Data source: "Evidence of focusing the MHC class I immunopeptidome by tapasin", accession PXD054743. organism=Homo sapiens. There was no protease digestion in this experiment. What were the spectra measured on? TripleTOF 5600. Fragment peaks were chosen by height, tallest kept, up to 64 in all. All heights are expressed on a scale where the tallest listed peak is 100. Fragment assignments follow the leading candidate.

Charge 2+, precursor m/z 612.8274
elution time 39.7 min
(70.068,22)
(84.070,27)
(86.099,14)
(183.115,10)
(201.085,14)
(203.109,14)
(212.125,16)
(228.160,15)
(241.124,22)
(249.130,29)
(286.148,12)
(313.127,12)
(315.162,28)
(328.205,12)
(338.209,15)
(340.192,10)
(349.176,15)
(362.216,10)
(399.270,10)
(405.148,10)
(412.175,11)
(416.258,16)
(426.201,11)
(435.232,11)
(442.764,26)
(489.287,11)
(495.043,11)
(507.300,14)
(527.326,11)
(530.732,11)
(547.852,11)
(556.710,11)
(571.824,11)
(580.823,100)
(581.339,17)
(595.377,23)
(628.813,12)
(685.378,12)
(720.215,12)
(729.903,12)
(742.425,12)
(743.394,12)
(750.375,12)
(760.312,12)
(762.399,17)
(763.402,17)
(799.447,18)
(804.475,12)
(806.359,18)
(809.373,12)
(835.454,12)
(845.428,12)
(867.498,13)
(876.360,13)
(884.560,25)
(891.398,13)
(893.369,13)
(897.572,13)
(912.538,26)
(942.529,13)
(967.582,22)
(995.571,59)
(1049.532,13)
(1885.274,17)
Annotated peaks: imm L/I = 86.10, b2 = 286.15, y2 = 313.13, y3 = 426.20, b4 = 527.33, b7 = 742.43, b8 = 799.45, y8-NH3 = 809.37, b9 = 912.54, b10-CH4SO = 995.57
Suggested sequence: RELKSAGGLM[+15.9949]F
P(correct): 0.90
Modified residues: oxidation on M10; Formula: C53H89N15O16S; Theoretical neutral mass: 1223.6332 Da; Backbone bonds with an ion: 5 of 10; Protein match: Dimethyladenosine transferase (DIMT1, Q9UNQ2); Residues: 20-30; Observed mass: 1223.640 Da